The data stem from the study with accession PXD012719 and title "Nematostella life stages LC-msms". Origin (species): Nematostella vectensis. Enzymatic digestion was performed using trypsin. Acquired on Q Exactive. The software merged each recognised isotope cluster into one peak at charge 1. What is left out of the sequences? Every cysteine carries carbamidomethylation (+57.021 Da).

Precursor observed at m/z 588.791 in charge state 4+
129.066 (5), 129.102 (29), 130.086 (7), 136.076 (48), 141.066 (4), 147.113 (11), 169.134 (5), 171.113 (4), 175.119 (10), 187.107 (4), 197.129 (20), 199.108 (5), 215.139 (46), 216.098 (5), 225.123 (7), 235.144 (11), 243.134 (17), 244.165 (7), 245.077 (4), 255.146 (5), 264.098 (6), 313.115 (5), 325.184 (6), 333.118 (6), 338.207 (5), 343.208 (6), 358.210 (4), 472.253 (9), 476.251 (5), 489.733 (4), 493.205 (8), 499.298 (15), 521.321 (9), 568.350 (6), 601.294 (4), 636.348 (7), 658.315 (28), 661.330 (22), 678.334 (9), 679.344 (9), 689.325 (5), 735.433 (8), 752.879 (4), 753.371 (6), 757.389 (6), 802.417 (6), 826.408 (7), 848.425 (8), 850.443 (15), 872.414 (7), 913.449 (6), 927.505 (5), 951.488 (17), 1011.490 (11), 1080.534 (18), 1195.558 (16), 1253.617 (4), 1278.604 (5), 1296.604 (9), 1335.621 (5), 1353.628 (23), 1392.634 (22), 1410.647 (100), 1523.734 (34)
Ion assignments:
Imm-Y	136.076
y1	175.119
y2-NH3	255.146
y3	343.208
y4	472.253
y5	601.294
y6	658.315
y13^2	752.879
y7	757.389
b8	848.425
y8	872.414
b9	1011.490
b11	1253.617
Possible peptides: {"KHPDADALYLEQVDVGEEAPR": "99%"}
Mods: none; Formula: C102H158N28O36; Calculated monoisotopic mass: 2351.1394 Da; Matched intensity: 20%; Backbone bonds with an ion: 10 of 20; Protein's organism: Nematostella vectensis; Observed mass: 2351.135 Da; Order taken from the database: K1-L8, L10-E11, Q12-V13, A19-P20